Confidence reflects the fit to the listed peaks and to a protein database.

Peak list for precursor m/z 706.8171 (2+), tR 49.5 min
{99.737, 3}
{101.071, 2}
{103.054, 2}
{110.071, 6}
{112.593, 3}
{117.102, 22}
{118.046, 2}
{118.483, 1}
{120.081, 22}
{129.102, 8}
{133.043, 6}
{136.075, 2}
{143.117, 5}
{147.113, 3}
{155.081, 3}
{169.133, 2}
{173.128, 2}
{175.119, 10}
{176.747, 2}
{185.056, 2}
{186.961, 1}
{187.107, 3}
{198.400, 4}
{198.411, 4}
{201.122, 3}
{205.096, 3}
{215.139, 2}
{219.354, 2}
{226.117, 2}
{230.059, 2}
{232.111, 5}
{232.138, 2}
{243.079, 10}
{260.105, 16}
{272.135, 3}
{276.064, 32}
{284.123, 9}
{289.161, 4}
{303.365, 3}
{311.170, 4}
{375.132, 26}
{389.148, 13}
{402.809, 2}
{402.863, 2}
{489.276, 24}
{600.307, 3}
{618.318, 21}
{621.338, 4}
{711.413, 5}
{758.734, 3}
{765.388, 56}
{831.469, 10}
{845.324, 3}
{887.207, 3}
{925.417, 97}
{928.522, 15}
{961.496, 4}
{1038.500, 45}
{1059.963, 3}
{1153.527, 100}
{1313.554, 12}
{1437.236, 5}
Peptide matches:
* VC(+57.02)DLC(+57.02)FESINR, almost certain, 99%
Modifications: carbamidomethylation on C2 and carbamidomethylation on C5
Calculated mass: 1411.6224 Da
Backbone bonds with an ion: 9 of 10
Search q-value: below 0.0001
Stretches of unproven order: S8-I9
Ion assignments:
120.081,imm(F)
133.043,imm(C(cam))
173.128,internal-SI-CO
175.119,y1
201.122,internal-SI
232.111,a2
260.105,b2
272.135,y2-NH3
276.064,internal-C(+57.02)D
289.161,y2
375.132,b3
389.148,internal-C(+57.02)DL
489.276,y4
600.307,y5-H2O
618.318,y5
765.388,y6
925.417,y7
1038.500,y8
1153.527,y9
1313.554,y10

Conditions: The origin of the sample is Schistosoma mansoni. Experimental condition: material: esophageal fragment of adult worm; time: adult, 45 days after mouse infection. The protease used was trypsin. Instrument: Q Exactive HF.